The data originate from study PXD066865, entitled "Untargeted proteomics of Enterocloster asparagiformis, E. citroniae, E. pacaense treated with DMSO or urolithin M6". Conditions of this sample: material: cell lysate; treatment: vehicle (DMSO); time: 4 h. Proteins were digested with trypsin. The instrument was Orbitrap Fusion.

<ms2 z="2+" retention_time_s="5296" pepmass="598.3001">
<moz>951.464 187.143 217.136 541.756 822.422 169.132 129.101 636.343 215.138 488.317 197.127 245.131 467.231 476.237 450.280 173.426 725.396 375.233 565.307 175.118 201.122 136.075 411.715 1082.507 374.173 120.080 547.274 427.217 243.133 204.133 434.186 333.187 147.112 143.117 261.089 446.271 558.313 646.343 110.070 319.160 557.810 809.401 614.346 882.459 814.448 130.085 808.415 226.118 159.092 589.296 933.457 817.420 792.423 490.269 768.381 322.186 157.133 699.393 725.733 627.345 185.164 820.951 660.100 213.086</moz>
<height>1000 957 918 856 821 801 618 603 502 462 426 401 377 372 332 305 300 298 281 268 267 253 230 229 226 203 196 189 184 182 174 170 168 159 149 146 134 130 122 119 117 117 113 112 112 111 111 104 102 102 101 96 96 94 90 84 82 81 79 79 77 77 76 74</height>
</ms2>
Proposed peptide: IMEWADKFR 0.99
Mods: none; Formula: C55H82N14O14S; Precursor error: +0.1 ppm; Matched intensity: 46%; Backbone bonds with an ion: 8 of 8; Protein match: Pyruvate, phosphate dikinase (ppdK, A0A3E2VQK9); Protein's organism: Enterocloster citroniae
Interpreted peaks: 120.080 -> immonium F | 159.092 -> immonium W | 175.118 -> y1 | 217.136 -> a2 | 245.131 -> b2 | 261.089 -> internal ME | 322.186 -> y2 | 374.173 -> b3 | 411.715 -> y6^2 | 450.280 -> y3 | 467.231 -> y7-18^2 | 476.237 -> y7^2 | 541.756 -> y8^2 | 565.307 -> y4 | 589.296 -> precursor-18^2 | 636.343 -> y5 | 822.422 -> y6 | 933.457 -> y7-18 | 951.464 -> y7 | 1082.507 -> y8